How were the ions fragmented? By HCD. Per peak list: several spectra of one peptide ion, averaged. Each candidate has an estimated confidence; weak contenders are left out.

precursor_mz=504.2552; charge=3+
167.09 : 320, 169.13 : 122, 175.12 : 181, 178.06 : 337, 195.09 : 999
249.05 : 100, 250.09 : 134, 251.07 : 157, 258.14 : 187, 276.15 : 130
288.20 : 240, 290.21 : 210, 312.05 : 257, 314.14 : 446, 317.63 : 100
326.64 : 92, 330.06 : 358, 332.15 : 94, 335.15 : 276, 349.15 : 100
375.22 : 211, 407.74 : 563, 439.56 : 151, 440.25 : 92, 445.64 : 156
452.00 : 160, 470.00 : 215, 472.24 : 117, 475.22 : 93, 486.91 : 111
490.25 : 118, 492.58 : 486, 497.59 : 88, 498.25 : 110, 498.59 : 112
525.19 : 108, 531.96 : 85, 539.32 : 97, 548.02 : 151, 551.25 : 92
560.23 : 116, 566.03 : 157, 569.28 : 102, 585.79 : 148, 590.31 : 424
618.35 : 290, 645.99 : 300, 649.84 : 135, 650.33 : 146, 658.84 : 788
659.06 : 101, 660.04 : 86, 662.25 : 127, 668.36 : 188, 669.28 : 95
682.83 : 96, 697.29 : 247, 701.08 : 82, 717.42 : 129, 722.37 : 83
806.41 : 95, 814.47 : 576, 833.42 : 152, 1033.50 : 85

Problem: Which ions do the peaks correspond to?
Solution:
276.15 y2
375.22 y3
490.25 y4
618.35 y5
717.42 y6
814.47 y7
407.74 y7++
590.31 y11++
658.84 y12++
439.56 y12+++
195.09 b2
332.15 b3
560.23 b6
697.29 b7
349.15 b7++
682.83 b13++
258.14 y2-H2O
472.24 y4-H2O
649.84 y12-H2O++
314.14 b3-H2O
167.09 a2
498.25 precursor-H2O+++
440.25 internal PVKD
539.32 internal PVKDV
668.36 internal PVKDVE
498.59 precursor-H2O+++ M+1
650.33 y12-H2O++ M+1

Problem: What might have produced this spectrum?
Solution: GHHGGNHPVKDVEK
Confidence: almost certain